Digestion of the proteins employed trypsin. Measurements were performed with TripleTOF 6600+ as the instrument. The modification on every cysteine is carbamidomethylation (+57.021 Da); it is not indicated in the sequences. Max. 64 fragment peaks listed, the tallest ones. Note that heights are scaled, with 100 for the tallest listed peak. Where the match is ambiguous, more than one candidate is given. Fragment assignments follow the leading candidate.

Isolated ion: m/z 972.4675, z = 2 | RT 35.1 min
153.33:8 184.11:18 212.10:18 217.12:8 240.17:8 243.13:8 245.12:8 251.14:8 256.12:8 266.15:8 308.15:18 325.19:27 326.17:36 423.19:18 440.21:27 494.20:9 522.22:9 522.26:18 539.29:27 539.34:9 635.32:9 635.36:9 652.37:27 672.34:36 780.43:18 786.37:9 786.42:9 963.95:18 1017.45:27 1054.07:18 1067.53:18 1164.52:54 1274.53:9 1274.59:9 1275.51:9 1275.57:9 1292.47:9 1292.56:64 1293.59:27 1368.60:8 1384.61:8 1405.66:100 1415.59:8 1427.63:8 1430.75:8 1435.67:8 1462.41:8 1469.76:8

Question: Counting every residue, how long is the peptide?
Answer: 16 residues in total.

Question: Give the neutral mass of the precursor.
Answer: First m/z − 1.00728, then × 2: 1942.920 Da.

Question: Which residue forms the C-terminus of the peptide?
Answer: Lysine (K).

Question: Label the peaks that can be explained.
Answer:
1405.66,y11
1292.56,y10
1164.52,y9
672.34,y5
1017.45,y8
325.19,b3
440.21,b4
652.37,b6
212.10,b2
423.19,b4-NH3
522.26,b5-NH3
780.43,b7
963.95,prec-NH3^2
786.37,y6
1275.57,y10-NH3
1435.67,b12

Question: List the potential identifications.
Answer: NPLDVLQFCANYFNTK
Estimated confidence: 99%

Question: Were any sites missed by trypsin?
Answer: Missed cleavages: none.

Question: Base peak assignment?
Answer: Peak at m/z 1405.66, assigned y11: the last 11 residues (LQFCANYFNTK), charge 1+.

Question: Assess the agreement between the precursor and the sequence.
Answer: Expected m/z 972.4696; deviation -2.2 ppm.

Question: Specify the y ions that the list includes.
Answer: y5, y6, y8, y9, y10 and y11.